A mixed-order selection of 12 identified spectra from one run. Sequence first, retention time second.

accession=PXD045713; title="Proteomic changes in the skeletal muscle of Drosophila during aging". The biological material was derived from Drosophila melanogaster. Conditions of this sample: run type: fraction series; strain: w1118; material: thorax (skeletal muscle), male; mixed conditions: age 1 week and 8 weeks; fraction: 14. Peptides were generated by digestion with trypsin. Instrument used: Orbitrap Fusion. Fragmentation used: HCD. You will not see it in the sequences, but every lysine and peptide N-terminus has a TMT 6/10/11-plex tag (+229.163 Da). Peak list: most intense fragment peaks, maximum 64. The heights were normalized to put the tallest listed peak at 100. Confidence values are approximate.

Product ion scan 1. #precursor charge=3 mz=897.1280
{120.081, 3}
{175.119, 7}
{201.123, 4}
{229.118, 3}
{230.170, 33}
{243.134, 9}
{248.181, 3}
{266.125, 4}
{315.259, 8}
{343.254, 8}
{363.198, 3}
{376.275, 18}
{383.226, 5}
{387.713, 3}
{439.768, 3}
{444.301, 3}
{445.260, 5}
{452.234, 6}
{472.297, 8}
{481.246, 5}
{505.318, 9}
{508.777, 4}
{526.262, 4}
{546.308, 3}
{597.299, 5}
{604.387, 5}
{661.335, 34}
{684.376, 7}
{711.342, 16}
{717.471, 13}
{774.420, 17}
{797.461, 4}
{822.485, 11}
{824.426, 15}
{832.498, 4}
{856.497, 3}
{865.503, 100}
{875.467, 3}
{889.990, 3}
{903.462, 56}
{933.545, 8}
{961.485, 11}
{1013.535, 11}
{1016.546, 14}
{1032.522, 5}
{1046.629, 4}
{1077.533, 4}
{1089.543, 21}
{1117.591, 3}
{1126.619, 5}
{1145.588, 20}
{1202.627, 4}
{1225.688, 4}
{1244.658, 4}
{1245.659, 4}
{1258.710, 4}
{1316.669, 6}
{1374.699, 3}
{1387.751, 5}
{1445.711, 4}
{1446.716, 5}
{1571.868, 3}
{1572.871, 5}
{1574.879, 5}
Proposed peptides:
1) SQTDLELEVENLGAHLNAYTSR (very high)
Peak annotations:
m/z 175.12: y1
m/z 201.12: DL-CO internal
m/z 229.12: DL internal
m/z 230.17: intact tag
m/z 243.13: LE internal
m/z 266.13: GAH internal
m/z 363.20: y3
m/z 445.26: b2
m/z 481.25: y8++
m/z 526.26: y4
m/z 546.31: b3
m/z 597.30: y5
m/z 661.34: b4
m/z 711.34: y6
m/z 774.42: b5
m/z 824.43: y7
m/z 875.47: a6
m/z 903.46: b6
m/z 961.49: y8
m/z 1016.55: b7
m/z 1032.52: y9
m/z 1089.54: y10
m/z 1117.59: a8
m/z 1145.59: b8
m/z 1202.63: y11
m/z 1244.66: b9
m/z 1245.66: b9 isotope
m/z 1316.67: y12
m/z 1445.71: y13
m/z 1446.72: y13 isotope
Further peaks fit a co-eluting peptide: IEM(ox)EITDLVEK (2+, m/z 897.50): y1 376.28, b2 472.30, y2 505.32, y3 604.39, y4 717.47, y5 832.50, y6 933.55, y7 1046.63, b7 1077.53
Elution time: 109.6 minutes

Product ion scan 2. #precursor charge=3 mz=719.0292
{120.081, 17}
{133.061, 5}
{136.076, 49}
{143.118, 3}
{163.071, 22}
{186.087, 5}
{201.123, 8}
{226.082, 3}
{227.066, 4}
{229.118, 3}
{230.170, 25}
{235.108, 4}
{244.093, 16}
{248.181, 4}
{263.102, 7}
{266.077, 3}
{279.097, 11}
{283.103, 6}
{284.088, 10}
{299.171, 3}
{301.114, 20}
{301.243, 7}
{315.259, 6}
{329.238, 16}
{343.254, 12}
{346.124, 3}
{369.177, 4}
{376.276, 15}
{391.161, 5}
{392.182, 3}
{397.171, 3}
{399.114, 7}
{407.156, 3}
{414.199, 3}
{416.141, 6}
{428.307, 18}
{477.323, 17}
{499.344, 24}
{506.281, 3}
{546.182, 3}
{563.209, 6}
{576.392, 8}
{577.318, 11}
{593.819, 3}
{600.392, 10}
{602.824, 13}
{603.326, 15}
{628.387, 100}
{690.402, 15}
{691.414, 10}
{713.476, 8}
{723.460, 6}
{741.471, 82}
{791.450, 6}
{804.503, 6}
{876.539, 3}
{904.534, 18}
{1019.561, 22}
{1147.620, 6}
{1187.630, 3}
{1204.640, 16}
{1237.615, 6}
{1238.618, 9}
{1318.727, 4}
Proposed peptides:
1) VVAELYDQGIFDQGDLSG (very high)
Peak annotations:
m/z 120.08: immonium F
m/z 136.08: immonium Y
m/z 163.07: y2
m/z 186.09: QG internal
m/z 201.12: LS internal
m/z 229.12: DL internal
m/z 230.17: intact tag
m/z 235.11: FD-CO internal
m/z 244.09: DQ internal
m/z 263.10: FD internal
m/z 279.10: YD internal
m/z 299.17: QGI internal
m/z 301.11: DQG internal
m/z 301.24: a1
m/z 329.24: b1
m/z 391.16: FDQ internal
m/z 392.18: LYD internal
m/z 407.16: YDQ internal
m/z 414.20: DQGI internal
m/z 416.14: DQGD internal
m/z 428.31: b2
m/z 499.34: b3
m/z 600.39: a4
m/z 628.39: b4
m/z 713.48: a5
m/z 723.46: b5-H2O
m/z 741.47: b5
m/z 876.54: a6
m/z 904.53: b6
m/z 1019.56: b7
m/z 1147.62: b8
m/z 1204.64: b9
Further peaks fit a co-eluting peptide: EFAITTTEDILDVTK (3+, m/z 718.74): y1 376.28, y2 477.32, b2 506.28, y3 576.39, b3 577.32, b4 690.40, y4 691.41, b5 791.45, y5 804.50, b9 1237.62
Elution time: 117.5 minutes

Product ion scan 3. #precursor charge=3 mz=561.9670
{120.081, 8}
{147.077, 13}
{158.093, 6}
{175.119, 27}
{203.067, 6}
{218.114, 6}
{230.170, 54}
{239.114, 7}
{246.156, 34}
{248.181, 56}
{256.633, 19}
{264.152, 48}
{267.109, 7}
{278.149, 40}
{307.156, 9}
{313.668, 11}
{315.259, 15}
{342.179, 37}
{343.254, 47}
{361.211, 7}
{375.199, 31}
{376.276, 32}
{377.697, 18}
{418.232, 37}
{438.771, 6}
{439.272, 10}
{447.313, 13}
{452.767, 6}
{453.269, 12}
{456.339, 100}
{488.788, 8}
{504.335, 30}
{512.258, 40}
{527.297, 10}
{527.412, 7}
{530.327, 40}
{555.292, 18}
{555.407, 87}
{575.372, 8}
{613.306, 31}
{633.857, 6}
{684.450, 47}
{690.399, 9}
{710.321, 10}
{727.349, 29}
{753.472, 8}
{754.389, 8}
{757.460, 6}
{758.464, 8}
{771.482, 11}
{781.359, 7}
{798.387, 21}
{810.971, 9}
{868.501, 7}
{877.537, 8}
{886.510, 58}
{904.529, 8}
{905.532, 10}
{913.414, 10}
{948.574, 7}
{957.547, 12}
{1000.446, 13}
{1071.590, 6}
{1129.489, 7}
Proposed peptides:
1) ILVESDANTHEAR (very high)
Peak annotations:
m/z 158.09: y1-NH3
m/z 175.12: y1
m/z 203.07: SD internal
m/z 230.17: intact tag
m/z 239.11: TH internal
m/z 246.16: y2
m/z 256.63: y4++
m/z 267.11: HE internal
m/z 307.16: y5++
m/z 315.26: a1
m/z 343.25: b1
m/z 375.20: y3
m/z 456.34: b2
m/z 512.26: y4
m/z 527.41: a3
m/z 555.41: b3
m/z 613.31: y5
m/z 684.45: b4
m/z 710.32: y6-NH3
m/z 727.35: y6
m/z 753.47: b5-H2O
m/z 771.48: b5
m/z 781.36: y7-NH3
m/z 798.39: y7
m/z 868.50: b6-H2O
m/z 886.51: b6
m/z 913.41: y8
m/z 957.55: b7
m/z 1000.45: y9
m/z 1071.59: b8
m/z 1129.49: y10
Elution time: 35.4 minutes

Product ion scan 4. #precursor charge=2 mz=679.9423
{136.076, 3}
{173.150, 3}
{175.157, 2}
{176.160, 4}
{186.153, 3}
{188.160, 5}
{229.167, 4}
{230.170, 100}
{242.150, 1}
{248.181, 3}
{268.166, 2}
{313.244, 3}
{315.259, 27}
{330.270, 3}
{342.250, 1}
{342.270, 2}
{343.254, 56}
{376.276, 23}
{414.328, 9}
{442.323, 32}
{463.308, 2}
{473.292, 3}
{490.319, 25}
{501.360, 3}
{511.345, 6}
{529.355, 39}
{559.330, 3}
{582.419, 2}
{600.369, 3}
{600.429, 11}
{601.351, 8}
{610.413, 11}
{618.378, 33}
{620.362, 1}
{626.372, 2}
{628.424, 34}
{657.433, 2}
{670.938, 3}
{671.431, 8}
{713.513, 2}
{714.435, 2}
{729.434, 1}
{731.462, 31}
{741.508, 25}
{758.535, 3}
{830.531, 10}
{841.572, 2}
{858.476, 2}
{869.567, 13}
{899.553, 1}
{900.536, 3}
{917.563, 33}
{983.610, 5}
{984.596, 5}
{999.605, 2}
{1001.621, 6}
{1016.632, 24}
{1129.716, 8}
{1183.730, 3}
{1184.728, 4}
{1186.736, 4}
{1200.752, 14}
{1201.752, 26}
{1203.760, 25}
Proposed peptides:
1) LVSVIQNK (very high)
Peak annotations:
m/z 230.17: intact tag
m/z 242.15: IQ internal
m/z 315.26: a1
m/z 343.25: b1
m/z 376.28: y1
m/z 414.33: a2
m/z 442.32: b2
m/z 473.29: y2-NH3
m/z 490.32: y2
m/z 501.36: a3
m/z 511.35: b3-H2O
m/z 529.36: b3
m/z 600.37: y3-H2O
m/z 600.43: a4
m/z 601.35: y3-NH3
m/z 610.41: b4-H2O
m/z 618.38: y3
m/z 628.42: b4
m/z 670.94: precursor-H2O++
m/z 671.43: precursor-NH3++
m/z 713.51: a5
m/z 714.44: y4-NH3
m/z 731.46: y4
m/z 741.51: b5
m/z 830.53: y5
m/z 841.57: a6
m/z 869.57: b6
m/z 899.55: y6-H2O
m/z 900.54: y6-NH3
m/z 917.56: y6
m/z 983.61: b7
m/z 999.61: y7-NH3
m/z 1016.63: y7
Elution time: 71.5 minutes

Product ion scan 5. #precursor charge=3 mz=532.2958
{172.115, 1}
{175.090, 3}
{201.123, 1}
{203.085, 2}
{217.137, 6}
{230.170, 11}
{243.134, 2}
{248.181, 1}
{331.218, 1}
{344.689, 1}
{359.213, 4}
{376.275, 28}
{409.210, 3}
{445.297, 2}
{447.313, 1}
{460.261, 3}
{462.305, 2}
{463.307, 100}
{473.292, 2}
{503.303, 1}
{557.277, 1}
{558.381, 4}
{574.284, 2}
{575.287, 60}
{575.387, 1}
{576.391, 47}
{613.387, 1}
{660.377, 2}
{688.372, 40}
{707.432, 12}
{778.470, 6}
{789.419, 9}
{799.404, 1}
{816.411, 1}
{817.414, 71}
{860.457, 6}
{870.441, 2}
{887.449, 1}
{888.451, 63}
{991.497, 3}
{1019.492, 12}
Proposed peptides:
1) ETDLEAMLSK (very high)
Peak annotations:
m/z 175.09: AM-CO internal
m/z 201.12: LS internal
m/z 203.09: AM internal
m/z 230.17: intact tag
m/z 243.13: LE internal
m/z 331.22: a1
m/z 359.21: b1
m/z 376.28: y1
m/z 445.30: y2-H2O
m/z 460.26: b2
m/z 463.31: y2
m/z 557.28: b3-H2O
m/z 558.38: y3-H2O
m/z 575.29: b3
m/z 576.39: y3
m/z 660.38: a4
m/z 688.37: b4
m/z 707.43: y4
m/z 778.47: y5
m/z 789.42: a5
m/z 799.40: b5-H2O
m/z 817.41: b5
m/z 860.46: a6
m/z 870.44: b6-H2O
m/z 888.45: b6
m/z 991.50: a7
m/z 1019.49: b7
Elution time: 85.8 minutes

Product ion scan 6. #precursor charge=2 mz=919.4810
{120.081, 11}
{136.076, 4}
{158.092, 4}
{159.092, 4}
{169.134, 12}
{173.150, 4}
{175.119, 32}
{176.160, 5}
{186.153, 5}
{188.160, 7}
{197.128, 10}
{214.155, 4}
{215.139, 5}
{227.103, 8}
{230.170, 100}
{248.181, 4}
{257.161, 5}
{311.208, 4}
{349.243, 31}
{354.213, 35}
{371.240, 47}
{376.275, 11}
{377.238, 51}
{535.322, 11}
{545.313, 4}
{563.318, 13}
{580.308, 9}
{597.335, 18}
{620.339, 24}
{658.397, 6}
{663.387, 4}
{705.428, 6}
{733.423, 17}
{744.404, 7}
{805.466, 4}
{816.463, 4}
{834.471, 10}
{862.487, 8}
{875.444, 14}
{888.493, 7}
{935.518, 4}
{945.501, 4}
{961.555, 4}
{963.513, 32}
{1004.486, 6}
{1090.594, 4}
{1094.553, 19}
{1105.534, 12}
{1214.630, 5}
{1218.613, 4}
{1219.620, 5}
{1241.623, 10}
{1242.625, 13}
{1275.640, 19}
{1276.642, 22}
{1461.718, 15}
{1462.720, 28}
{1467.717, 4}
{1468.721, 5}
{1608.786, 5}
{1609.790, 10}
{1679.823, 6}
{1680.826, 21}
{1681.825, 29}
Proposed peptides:
1) FWGLTEMFPEPVR (very high)
Peak annotations:
m/z 120.08: immonium F
m/z 158.09: y1-NH3
m/z 159.09: immonium W
m/z 169.13: PV-CO internal
m/z 175.12: y1
m/z 197.13: PV internal
m/z 215.14: LT internal
m/z 227.10: PE internal
m/z 230.17: intact tag
m/z 257.16: y2-NH3
m/z 349.24: a1
m/z 354.21: y3-NH3
m/z 371.24: y3
m/z 377.24: b1
m/z 535.32: a2
m/z 545.31: b2-H2O
m/z 563.32: b2
m/z 580.31: y5-NH3
m/z 597.34: y5
m/z 620.34: b3
m/z 705.43: a4
m/z 733.42: b4
m/z 744.40: y6
m/z 816.46: b5-H2O
m/z 834.47: b5
m/z 875.44: y7
m/z 935.52: a6
m/z 945.50: b6-H2O
m/z 963.51: b6
m/z 1004.49: y8
m/z 1094.55: b7
m/z 1105.53: y9
m/z 1218.61: y10
m/z 1219.62: y10 isotope
m/z 1241.62: b8
m/z 1242.63: b8 isotope
m/z 1275.64: y11
m/z 1276.64: y11 isotope
m/z 1461.72: y12
m/z 1467.72: b10
m/z 1468.72: b10 isotope
Elution time: 135.1 minutes

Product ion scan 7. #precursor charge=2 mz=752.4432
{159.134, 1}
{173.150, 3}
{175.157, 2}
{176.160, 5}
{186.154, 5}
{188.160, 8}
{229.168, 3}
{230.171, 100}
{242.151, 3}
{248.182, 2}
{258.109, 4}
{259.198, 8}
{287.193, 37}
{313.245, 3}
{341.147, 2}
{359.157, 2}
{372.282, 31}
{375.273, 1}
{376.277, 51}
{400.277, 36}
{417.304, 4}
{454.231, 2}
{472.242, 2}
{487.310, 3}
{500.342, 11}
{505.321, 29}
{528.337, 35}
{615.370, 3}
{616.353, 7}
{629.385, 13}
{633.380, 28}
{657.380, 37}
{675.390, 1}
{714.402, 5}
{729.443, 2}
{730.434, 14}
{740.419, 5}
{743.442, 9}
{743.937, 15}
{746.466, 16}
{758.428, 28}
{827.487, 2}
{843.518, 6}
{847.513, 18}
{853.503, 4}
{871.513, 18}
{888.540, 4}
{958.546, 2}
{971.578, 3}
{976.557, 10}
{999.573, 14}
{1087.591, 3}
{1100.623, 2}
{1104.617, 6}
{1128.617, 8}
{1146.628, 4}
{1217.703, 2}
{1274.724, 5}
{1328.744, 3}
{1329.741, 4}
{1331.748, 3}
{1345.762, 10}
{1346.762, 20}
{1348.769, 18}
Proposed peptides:
1) GLQETLQEK (very high)
Peak annotations:
m/z 230.17: intact tag
m/z 242.15: LQ internal
m/z 258.11: QE internal
m/z 259.20: a1
m/z 287.19: b1
m/z 341.15: QET-H2O internal
m/z 359.16: QET internal
m/z 372.28: a2
m/z 376.28: y1
m/z 400.28: b2
m/z 472.24: LQET internal
m/z 487.31: y2-H2O
m/z 500.34: a3
m/z 505.32: y2
m/z 528.34: b3
m/z 615.37: y3-H2O
m/z 616.35: y3-NH3
m/z 629.39: a4
m/z 633.38: y3
m/z 657.38: b4
m/z 729.44: y4-NH3
m/z 730.43: a5
m/z 740.42: b5-H2O
m/z 743.44: precursor-H2O++
m/z 743.94: precursor-NH3++
m/z 746.47: y4
m/z 758.43: b5
m/z 843.52: a6
m/z 847.51: y5
m/z 853.50: b6-H2O
m/z 871.51: b6
m/z 958.55: y6-H2O
m/z 971.58: a7
m/z 976.56: y6
m/z 999.57: b7
m/z 1087.59: y7-NH3
m/z 1100.62: a8
m/z 1104.62: y7
m/z 1128.62: b8
m/z 1217.70: y8
Elution time: 47.1 minutes

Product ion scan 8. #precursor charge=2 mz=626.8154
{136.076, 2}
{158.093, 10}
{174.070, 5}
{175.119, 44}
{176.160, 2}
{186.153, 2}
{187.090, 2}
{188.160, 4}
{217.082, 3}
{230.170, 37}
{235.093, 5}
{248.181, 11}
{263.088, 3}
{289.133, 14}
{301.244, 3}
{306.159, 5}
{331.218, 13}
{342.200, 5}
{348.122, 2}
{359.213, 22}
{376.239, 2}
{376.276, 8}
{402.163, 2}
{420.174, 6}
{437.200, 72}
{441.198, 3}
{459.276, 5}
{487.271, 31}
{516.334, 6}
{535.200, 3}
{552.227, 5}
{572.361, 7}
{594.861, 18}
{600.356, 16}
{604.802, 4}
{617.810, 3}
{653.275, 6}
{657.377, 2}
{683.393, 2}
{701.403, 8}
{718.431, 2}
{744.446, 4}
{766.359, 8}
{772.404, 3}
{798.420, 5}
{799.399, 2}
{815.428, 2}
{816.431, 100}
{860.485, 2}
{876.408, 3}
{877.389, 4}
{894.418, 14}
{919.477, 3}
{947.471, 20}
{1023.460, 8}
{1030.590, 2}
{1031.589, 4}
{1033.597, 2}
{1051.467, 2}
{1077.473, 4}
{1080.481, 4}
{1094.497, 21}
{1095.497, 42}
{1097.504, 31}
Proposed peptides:
1) EQLTDMMR (very high)
Peak annotations:
m/z 158.09: y1-NH3
m/z 175.12: y1
m/z 217.08: TD internal
m/z 230.17: intact tag
m/z 235.09: MM-CO internal
m/z 263.09: MM internal
m/z 289.13: y2-NH3
m/z 306.16: y2
m/z 331.22: a1
m/z 348.12: TDM internal
m/z 359.21: b1
m/z 420.17: y3-NH3
m/z 437.20: y3
m/z 459.28: a2
m/z 487.27: b2
m/z 535.20: y4-NH3
m/z 552.23: y4
m/z 572.36: a3
m/z 600.36: b3
m/z 617.81: precursor-H2O++
m/z 653.28: y5
m/z 683.39: b4-H2O
m/z 701.40: b4
m/z 766.36: y6
m/z 798.42: b5-H2O
m/z 799.40: b5-NH3
m/z 816.43: b5
m/z 876.41: y7-H2O
m/z 877.39: y7-NH3
m/z 894.42: y7
m/z 919.48: a6
m/z 947.47: b6
Elution time: 48.4 minutes

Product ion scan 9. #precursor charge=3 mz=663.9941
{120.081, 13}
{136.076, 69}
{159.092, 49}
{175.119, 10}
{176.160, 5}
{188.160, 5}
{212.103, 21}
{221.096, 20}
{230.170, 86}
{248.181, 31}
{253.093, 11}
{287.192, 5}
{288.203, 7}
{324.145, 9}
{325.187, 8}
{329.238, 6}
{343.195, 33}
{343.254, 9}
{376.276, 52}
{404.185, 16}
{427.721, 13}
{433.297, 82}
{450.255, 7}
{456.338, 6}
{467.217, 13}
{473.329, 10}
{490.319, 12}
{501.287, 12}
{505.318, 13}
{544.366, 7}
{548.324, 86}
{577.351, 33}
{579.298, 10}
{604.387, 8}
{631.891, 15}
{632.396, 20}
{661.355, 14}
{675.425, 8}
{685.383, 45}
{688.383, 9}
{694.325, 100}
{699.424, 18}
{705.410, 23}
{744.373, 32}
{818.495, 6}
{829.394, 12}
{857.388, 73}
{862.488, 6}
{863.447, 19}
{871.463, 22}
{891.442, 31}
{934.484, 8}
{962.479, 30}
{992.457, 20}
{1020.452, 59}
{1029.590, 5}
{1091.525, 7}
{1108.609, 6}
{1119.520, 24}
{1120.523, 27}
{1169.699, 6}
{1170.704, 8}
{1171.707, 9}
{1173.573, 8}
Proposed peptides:
1) GYEDYYVWHDGK (very high)
Peak annotations:
m/z 136.08: immonium Y
m/z 159.09: immonium W
m/z 230.17: intact tag
m/z 253.09: HD internal
m/z 287.19: b1
m/z 324.15: WH internal
m/z 343.20: y4++
m/z 376.28: y1
m/z 427.72: y5-NH3++
m/z 433.30: y2
m/z 450.26: b2
m/z 548.32: y3
m/z 579.30: b3
m/z 685.38: y4
m/z 694.33: b4
m/z 829.39: a5
m/z 857.39: b5
m/z 871.46: y5
m/z 992.46: a6
m/z 1020.45: b6
m/z 1091.53: a7
m/z 1119.52: b7
m/z 1120.52: b7 isotope
Elution time: 57.8 minutes

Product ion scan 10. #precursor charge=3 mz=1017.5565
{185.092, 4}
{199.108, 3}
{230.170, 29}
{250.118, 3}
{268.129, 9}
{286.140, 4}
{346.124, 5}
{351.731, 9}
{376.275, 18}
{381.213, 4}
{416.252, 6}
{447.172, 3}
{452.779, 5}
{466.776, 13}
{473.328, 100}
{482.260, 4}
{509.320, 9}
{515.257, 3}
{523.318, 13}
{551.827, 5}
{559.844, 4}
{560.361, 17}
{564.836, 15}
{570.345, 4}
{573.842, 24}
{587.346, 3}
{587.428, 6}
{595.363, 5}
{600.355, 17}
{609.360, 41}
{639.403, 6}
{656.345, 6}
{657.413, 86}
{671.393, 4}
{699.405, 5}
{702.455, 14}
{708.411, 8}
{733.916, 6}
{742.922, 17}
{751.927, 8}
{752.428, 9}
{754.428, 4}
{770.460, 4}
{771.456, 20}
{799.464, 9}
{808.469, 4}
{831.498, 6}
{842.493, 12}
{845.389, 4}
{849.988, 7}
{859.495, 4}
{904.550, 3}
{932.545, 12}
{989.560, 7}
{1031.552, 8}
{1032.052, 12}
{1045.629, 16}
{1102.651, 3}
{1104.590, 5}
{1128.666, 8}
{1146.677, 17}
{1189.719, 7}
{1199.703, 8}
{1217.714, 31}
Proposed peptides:
1) KDETITAPTSLTTEDFANPSPK (very high)
Peak annotations:
m/z 185.09: PS internal
m/z 199.11: PT internal
m/z 230.17: intact tag
m/z 268.13: PTS-H2O internal
m/z 286.14: PTS internal
m/z 346.12: DET internal
m/z 351.73: b2++
m/z 376.28: y1
m/z 416.25: b3++
m/z 447.17: TTED internal
m/z 466.78: b4++
m/z 473.33: y2
m/z 523.32: b5++
m/z 560.36: y3
m/z 564.84: b6-H2O++
m/z 573.84: b6++
m/z 587.43: b1
m/z 600.36: b7-H2O++
m/z 609.36: b7++
m/z 639.40: y4-H2O
m/z 657.41: y4
m/z 699.41: b9-H2O++
m/z 702.46: b2
m/z 708.41: b9++
m/z 742.92: b10-H2O++
m/z 751.93: b10++
m/z 752.43: b10++ isotope
m/z 754.43: y5-NH3
m/z 771.46: y5
m/z 799.46: b11-H2O++
m/z 808.47: b11++
m/z 831.50: b3
m/z 842.49: y6
m/z 849.99: b12-H2O++
m/z 904.55: a4
m/z 932.55: b4
m/z 989.56: y7
m/z 1031.55: b15++
m/z 1032.05: b15++ isotope
m/z 1045.63: b5
m/z 1104.59: y8
m/z 1128.67: b6-H2O
m/z 1146.68: b6
m/z 1189.72: a7
m/z 1199.70: b7-H2O
m/z 1217.71: b7
Elution time: 76.6 minutes

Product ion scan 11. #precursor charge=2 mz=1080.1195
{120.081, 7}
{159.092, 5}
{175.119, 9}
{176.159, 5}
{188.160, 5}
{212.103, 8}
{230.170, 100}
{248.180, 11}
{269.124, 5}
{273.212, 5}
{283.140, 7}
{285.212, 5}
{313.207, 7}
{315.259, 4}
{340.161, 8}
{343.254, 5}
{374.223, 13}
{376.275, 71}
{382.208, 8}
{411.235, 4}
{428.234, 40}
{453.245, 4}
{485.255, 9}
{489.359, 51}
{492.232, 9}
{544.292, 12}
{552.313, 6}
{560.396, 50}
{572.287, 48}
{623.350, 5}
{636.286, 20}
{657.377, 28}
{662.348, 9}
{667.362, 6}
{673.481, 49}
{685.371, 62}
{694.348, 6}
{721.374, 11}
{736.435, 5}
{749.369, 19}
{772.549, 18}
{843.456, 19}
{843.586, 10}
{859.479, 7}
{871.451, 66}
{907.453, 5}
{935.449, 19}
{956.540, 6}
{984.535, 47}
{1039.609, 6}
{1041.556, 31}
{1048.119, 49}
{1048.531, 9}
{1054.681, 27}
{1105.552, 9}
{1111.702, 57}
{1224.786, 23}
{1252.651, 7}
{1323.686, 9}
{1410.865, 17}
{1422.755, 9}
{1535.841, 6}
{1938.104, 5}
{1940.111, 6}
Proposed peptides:
1) M(ox)DGSIWLGPNAVLALK (very high)
Peak annotations:
m/z 159.09: immonium W
m/z 230.17: intact tag
m/z 269.12: GPN internal
m/z 283.14: PNA internal
m/z 340.16: GPNA internal
m/z 376.28: y1
m/z 382.21: LGPN internal
m/z 428.23: b2-CH4SO
m/z 485.26: b3-CH4SO
m/z 489.36: y2
m/z 492.23: b2
m/z 560.40: y3
m/z 572.29: b4-CH4SO
m/z 636.29: b4
m/z 673.48: y4
m/z 685.37: b5-CH4SO
m/z 721.37: a5
m/z 749.37: b5
m/z 772.55: y5
m/z 843.59: y6
m/z 871.45: b6-CH4SO
m/z 907.45: a6
m/z 935.45: b6
m/z 984.54: b7-CH4SO
m/z 1041.56: b8-CH4SO
m/z 1048.12: precursor-CH4SO++
m/z 1048.53: b7
m/z 1054.68: y8
m/z 1105.55: b8
m/z 1111.70: y9
m/z 1224.79: y10
m/z 1252.65: b10-CH4SO
m/z 1323.69: b11-CH4SO
m/z 1410.87: y11
m/z 1422.76: b12-CH4SO
m/z 1535.84: b13-CH4SO
Elution time: 128.0 minutes

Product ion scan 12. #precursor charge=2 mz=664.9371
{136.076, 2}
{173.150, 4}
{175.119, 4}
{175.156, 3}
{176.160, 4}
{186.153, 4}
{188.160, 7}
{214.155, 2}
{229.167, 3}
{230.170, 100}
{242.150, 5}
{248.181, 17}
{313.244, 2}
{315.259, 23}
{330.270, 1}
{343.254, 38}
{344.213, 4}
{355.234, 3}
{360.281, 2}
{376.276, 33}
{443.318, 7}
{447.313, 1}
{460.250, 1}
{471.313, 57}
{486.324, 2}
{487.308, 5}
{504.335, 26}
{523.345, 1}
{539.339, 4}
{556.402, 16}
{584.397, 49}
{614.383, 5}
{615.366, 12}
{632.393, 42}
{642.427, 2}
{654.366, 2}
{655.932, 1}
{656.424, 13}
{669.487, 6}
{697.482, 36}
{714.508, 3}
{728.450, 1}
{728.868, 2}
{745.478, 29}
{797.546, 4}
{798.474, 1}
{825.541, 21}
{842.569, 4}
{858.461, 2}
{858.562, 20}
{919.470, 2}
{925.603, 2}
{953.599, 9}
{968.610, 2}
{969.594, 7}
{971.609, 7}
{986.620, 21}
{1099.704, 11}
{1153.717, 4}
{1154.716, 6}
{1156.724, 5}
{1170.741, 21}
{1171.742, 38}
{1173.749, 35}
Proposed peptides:
1) LQLIQQK (very high)
Peak annotations:
m/z 214.16: QL-CO internal
m/z 230.17: intact tag
m/z 242.15: QL internal
m/z 315.26: a1
m/z 343.25: b1
m/z 355.23: QLI internal
m/z 376.28: y1
m/z 443.32: a2
m/z 471.31: b2
m/z 486.32: y2-H2O
m/z 487.31: y2-NH3
m/z 504.34: y2
m/z 556.40: a3
m/z 584.40: b3
m/z 614.38: y3-H2O
m/z 615.37: y3-NH3
m/z 632.39: y3
m/z 655.93: precursor-H2O++
m/z 656.42: precursor-NH3++
m/z 669.49: a4
m/z 697.48: b4
m/z 728.45: y4-NH3
m/z 745.48: y4
m/z 797.55: a5
m/z 825.54: b5
m/z 858.56: y5
m/z 925.60: a6
m/z 953.60: b6
m/z 969.59: y6-NH3
m/z 986.62: y6
Elution time: 67.1 minutes